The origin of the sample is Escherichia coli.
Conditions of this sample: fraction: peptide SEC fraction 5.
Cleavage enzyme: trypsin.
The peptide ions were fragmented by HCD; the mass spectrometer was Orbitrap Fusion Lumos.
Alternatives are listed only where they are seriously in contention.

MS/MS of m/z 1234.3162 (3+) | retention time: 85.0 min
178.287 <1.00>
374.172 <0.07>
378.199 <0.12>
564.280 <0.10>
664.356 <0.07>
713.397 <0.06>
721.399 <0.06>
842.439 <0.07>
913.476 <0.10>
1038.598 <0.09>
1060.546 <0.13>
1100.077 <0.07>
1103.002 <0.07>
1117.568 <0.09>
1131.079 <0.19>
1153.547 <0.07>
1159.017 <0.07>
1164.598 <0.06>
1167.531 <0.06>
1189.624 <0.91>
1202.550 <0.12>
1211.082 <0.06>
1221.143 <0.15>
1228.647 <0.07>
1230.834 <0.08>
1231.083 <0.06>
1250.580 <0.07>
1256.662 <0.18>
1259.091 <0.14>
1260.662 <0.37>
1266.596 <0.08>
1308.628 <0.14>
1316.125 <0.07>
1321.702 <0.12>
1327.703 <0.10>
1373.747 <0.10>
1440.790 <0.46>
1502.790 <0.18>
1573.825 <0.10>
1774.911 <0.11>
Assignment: not identified
Neutral mass: 3699.927 Da